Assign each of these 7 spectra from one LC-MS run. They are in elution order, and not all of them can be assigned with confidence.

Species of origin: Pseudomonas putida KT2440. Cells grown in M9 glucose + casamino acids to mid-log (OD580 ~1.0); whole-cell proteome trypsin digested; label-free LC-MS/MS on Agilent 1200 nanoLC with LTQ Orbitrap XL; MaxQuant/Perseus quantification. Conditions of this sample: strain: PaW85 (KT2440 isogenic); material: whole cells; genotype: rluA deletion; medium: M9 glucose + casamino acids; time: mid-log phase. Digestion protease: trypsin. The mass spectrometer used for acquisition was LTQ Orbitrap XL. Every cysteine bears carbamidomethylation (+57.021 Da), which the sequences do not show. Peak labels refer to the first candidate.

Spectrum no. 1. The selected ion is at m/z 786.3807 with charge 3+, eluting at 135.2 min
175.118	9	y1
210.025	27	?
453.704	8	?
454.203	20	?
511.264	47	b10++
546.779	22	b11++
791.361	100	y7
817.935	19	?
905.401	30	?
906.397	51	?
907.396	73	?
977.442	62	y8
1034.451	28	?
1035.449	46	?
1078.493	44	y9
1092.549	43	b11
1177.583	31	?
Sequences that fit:
1. RAHLGNSLDGAWTWGSDQTQR selected as M+1 [90%]
Mods: none
Calculated monoisotopic mass: 2355.1105 Da
Bonds covered: 6 of 20

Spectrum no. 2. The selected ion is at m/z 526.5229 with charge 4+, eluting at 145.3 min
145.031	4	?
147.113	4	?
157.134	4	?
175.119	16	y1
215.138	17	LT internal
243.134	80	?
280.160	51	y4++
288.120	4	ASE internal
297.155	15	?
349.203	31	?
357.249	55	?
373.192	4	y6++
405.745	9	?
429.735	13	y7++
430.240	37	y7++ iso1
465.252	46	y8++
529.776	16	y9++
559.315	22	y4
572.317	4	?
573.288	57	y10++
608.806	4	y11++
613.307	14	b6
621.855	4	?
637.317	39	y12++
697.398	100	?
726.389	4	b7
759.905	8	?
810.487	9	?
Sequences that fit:
1. YALHGALTGASEAIADMPRR selected as M+3 [99%]
Mods: none
Calculated monoisotopic mass: 2099.0582 Da
Bonds covered: 11 of 19

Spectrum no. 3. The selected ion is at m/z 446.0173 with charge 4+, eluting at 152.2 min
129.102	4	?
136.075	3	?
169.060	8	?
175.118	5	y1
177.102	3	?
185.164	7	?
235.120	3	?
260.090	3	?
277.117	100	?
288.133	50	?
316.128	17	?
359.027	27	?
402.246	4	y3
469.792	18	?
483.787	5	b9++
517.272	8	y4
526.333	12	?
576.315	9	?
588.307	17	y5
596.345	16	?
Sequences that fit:
1. SRPVDKGLILIADNIR selected as M+1 [90%]
Mods: none
Calculated monoisotopic mass: 1779.0367 Da
Bonds covered: 5 of 15

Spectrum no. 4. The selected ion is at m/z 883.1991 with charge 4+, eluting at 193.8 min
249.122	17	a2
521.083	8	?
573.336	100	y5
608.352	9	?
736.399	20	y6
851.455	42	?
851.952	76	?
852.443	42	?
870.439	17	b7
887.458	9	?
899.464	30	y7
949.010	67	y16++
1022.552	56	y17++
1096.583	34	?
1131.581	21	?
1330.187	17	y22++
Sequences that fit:
1. EFITEHLPQNEFFGESVRDKLIYYPTVTR selected as M+1 [60%]
2. anything else [40%]

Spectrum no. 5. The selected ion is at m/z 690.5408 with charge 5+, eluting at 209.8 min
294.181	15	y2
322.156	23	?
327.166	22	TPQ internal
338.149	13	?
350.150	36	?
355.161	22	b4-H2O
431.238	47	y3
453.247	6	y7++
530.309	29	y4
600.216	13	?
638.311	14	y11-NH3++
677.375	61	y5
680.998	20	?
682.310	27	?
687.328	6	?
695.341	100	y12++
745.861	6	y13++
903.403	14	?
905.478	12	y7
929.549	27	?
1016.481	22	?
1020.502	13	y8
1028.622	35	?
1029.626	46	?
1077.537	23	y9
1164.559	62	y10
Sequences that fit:
1. Q(+0.98)SGVVKWFNDEKGYGFITPQSGDDLFVHFK selected as M+2 [40%]
2. QSGVVKWFN(+0.98)DEKGYGFITPQSGDDLFVHFK selected as M+2 [30%]
3. QSGVVKWFNDEKGYGFITPQSGDDLFVHFK selected as M+3 [10%]
4. QSGTVKWFNDEKGYGFITPQSGDDLFVHFK selected as M+1 [5%]

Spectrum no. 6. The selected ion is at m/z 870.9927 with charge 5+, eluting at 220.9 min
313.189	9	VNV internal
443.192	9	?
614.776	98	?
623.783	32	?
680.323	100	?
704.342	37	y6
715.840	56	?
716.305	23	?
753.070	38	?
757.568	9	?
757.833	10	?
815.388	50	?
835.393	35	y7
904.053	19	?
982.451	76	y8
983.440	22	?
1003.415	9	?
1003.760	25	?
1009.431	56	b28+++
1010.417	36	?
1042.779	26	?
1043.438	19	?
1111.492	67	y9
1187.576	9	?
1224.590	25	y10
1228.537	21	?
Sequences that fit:
1. HNFDGGHAVFELADGGHHDHMVNVDTSEVIEFMDAEIEK selected as M+2 [55%]
2. anything else [45%]

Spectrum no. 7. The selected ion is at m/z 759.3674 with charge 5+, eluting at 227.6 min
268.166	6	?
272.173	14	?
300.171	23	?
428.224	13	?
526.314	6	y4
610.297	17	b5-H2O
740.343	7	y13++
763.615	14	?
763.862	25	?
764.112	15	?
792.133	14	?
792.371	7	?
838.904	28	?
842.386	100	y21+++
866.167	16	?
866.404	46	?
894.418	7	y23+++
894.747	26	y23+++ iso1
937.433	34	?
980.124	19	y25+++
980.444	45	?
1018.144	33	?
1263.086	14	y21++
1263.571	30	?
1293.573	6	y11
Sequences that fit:
1. EAIQWLIEQGVPFTRDEHYSVDDGGFEFHLTR selected as M+1 [40%]
2. EAIEWLIEQGVPFTRDEHYSVDDGGFEFHLTR [15%]
3. anything else [45%]